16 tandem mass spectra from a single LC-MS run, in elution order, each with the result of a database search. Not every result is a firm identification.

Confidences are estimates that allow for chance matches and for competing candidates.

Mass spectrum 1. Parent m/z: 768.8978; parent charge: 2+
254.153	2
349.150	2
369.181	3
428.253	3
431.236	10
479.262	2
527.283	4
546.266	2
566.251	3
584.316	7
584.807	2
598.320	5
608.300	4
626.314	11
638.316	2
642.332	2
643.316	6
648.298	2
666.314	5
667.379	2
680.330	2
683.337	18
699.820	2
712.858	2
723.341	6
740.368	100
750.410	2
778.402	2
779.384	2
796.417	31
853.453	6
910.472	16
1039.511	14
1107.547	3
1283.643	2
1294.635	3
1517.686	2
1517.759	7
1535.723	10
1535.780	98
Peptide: not identified

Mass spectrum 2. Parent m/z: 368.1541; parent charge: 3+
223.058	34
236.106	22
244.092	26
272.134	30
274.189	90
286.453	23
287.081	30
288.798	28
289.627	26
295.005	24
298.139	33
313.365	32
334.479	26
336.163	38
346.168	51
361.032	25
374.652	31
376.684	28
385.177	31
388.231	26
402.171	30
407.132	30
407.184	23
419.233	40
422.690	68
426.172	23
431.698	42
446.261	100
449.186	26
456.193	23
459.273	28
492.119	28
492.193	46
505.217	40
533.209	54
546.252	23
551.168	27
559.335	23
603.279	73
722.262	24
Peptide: unassigned

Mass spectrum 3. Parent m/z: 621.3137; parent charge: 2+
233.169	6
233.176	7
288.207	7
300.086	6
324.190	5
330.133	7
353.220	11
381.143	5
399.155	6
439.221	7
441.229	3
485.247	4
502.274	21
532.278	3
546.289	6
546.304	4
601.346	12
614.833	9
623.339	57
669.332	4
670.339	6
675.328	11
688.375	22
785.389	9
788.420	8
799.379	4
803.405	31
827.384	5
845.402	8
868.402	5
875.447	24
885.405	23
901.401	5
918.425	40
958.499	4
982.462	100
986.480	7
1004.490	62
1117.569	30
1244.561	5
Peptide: no reliable match

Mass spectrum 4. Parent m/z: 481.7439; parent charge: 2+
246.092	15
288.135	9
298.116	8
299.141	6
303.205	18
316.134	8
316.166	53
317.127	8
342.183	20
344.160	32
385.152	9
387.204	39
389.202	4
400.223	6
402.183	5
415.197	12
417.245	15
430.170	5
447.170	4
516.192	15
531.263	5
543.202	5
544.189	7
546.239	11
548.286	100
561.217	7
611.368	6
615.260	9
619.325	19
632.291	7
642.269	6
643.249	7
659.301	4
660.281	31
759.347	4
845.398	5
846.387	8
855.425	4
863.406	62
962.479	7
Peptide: unidentified

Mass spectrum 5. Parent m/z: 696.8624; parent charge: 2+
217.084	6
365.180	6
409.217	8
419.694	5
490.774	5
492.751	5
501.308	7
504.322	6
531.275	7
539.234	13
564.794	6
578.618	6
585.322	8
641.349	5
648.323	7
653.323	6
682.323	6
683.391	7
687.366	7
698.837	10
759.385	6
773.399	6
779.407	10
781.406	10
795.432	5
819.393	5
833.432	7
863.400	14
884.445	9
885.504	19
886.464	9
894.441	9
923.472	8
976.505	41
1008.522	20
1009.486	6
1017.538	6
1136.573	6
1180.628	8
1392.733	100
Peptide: none found

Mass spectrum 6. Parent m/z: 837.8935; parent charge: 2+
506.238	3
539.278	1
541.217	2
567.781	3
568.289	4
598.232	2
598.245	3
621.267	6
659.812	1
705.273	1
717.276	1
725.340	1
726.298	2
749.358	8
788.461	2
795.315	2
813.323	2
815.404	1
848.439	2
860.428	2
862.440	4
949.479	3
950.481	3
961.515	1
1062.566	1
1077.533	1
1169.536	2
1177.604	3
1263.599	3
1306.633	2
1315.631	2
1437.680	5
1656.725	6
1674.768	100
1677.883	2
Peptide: unknown

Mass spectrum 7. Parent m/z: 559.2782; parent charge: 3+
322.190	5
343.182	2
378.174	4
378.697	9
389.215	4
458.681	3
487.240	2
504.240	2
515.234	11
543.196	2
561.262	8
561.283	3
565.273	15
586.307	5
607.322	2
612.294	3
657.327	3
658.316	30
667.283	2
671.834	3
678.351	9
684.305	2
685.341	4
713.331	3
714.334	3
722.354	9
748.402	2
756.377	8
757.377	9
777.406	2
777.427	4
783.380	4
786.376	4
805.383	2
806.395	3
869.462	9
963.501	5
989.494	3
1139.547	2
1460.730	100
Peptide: SQPERDWVLNEFR
Probability correct: 90%
Calculated monoisotopic mass: 1674.8114 Da | Share of listed intensity explained: 53% | Bonds covered: 6 of 12 | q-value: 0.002
Marked peaks: 322.190: y2, 389.215: y6++, 565.273: y4, 678.351: y5, 713.331: b6, 722.354: y11-NH3++, 777.427: y6, 783.380: int. PERDWV, 786.376: y12-NH3++, 963.501: y7, 1460.730: y11

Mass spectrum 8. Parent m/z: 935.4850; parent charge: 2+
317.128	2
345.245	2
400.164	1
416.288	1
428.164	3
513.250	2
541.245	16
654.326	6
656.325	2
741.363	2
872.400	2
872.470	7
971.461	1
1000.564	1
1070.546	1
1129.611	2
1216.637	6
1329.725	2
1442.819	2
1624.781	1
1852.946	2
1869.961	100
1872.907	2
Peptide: no confident match

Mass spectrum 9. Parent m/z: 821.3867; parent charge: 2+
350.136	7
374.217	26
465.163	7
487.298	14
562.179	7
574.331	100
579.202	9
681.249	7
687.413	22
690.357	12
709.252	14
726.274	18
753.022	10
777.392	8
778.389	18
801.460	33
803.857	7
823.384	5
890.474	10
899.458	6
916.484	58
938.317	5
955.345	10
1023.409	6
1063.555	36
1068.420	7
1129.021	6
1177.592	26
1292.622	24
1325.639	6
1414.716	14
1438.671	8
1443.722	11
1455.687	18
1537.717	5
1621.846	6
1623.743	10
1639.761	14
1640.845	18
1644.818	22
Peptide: no peptide assigned

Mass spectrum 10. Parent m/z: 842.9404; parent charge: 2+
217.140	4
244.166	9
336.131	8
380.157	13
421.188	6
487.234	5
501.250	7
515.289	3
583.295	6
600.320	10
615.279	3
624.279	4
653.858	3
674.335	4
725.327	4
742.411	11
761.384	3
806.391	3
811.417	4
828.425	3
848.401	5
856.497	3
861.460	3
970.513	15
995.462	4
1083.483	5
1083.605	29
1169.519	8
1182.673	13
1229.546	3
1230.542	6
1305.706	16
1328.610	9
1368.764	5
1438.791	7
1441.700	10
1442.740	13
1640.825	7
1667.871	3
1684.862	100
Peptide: no reliable match

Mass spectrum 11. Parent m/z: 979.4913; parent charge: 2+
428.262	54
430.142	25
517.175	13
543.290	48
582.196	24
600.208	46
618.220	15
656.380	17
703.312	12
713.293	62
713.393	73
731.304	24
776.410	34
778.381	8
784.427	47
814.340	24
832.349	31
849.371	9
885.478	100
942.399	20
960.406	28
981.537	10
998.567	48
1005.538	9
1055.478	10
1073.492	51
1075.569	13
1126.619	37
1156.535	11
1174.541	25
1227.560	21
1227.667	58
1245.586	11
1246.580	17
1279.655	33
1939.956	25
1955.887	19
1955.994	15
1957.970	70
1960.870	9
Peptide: no peptide assigned

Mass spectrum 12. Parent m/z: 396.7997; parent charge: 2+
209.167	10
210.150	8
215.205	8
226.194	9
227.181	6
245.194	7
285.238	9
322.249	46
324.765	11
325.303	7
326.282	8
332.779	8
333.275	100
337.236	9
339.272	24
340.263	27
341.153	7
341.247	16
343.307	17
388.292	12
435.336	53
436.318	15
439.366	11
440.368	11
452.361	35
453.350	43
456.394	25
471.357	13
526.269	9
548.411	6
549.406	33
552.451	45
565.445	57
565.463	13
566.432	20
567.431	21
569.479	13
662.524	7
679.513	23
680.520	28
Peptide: none found

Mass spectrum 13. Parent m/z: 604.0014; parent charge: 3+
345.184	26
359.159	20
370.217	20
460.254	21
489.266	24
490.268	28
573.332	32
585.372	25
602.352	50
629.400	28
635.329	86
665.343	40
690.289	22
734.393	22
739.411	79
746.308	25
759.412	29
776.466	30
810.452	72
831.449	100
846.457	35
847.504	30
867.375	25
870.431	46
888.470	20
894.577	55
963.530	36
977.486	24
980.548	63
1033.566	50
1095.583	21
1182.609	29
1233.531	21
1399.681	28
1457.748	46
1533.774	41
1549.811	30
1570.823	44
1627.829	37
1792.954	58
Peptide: unknown

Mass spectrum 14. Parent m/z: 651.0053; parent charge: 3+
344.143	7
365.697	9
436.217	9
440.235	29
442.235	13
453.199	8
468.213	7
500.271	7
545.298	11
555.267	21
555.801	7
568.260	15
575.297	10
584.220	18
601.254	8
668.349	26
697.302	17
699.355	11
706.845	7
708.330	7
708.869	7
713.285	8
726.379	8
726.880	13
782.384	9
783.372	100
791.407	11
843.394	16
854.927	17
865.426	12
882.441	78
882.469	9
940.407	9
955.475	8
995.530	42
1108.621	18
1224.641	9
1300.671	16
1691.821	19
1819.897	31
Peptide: LQQELDDLLVDLDHQR picked at isotope +1
Probability correct: 90%
Calculated monoisotopic mass: 1948.9854 Da | Share of listed intensity explained: 64% | Bonds covered: 9 of 15
Marked peaks: 344.143: int. LDD, 440.235: y3, 555.267: y4, 668.349: y5, 726.379: y12++, 726.880: y12++ iso1, 782.384: y13-NH3++, 783.372: y6, 854.927: y14++, 865.426: y7-NH3, 882.441: y7, 955.475: b8, 995.530: y8, 1108.621: y9, 1691.821: y14-NH3, 1819.897: y15-NH3

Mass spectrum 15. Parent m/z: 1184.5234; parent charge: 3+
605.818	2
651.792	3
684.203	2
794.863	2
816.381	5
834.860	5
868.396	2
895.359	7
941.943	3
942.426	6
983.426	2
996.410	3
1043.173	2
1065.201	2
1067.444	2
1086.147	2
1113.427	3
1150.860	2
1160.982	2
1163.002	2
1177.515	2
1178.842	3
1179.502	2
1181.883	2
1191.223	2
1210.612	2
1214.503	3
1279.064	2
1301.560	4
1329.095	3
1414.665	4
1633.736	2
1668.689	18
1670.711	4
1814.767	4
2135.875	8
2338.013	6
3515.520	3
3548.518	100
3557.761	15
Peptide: unassigned

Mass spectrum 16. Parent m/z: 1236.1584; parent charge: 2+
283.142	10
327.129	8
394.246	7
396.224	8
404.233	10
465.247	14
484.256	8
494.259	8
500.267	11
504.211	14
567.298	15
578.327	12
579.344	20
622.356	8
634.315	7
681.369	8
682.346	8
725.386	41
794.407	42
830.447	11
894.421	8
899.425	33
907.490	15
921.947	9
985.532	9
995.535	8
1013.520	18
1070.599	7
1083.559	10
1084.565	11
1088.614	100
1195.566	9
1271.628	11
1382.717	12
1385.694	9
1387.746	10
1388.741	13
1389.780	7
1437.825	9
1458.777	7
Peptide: QNQLTPVTNSEVALVNAYPEQR
Probability correct: 55%
Marked peaks: 484.256: b4, 567.298: b5-H2O, 985.532: y18-H2O++, 1083.559: b10, 1084.565: b10 iso1, 1195.566: b11-NH3, 1382.717: b13, 1388.741: y12

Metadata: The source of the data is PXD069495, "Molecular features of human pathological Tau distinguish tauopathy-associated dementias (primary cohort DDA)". The biological material was derived from Homo sapiens. Experimental condition: material: cerebral cortex; clinical group: Alzheimer disease; extract: sarkosyl-insoluble fraction. Cleavage enzyme: trypsin. Mass spectrometer: timsTOF Pro.